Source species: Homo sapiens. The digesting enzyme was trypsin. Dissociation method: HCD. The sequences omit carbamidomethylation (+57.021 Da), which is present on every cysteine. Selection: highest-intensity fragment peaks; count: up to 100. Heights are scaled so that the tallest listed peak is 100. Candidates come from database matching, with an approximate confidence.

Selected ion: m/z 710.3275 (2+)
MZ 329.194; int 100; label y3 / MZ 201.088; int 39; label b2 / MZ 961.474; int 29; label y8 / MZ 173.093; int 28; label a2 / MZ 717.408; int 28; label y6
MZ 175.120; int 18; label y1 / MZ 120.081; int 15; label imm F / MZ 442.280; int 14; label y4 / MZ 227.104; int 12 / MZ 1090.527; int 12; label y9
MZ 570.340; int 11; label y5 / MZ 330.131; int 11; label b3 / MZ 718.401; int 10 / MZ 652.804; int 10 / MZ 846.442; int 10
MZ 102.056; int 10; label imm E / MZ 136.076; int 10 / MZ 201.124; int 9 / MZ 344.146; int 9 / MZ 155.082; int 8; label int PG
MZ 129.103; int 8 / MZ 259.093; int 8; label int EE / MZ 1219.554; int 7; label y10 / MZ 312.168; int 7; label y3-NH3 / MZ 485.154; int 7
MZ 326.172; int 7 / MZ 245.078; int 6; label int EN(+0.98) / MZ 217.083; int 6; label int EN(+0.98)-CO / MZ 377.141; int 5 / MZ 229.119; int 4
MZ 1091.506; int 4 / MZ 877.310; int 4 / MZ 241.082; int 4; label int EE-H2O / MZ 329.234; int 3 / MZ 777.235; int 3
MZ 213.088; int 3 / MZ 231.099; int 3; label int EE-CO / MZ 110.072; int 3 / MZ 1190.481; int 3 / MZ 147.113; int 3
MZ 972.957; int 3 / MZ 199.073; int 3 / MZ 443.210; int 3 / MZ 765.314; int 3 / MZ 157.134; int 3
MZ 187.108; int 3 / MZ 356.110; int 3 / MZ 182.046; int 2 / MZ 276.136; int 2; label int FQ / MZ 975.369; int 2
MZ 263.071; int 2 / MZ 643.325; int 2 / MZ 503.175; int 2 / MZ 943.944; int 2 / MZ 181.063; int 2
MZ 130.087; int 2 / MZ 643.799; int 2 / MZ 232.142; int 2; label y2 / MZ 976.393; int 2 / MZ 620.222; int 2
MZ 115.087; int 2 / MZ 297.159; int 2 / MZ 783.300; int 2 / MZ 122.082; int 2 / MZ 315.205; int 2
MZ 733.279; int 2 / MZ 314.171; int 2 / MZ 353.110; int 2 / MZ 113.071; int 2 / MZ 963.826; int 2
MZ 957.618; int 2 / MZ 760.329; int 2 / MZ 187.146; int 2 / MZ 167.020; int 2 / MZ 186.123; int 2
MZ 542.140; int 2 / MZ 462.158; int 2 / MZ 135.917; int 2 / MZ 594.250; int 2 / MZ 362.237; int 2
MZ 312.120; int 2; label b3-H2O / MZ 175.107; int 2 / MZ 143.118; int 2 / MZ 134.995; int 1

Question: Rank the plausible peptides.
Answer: AEEEN(+0.98)EFQIPGR
Confidence: near certain
Runners-up: -

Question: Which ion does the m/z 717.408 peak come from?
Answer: m/z 717.408 = y6; the last 6 residues (FQIPGR), charge 1+.

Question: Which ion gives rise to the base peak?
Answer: The ion at m/z 329.194 is y3, corresponding to the last 3 residues (PGR), charge 1+.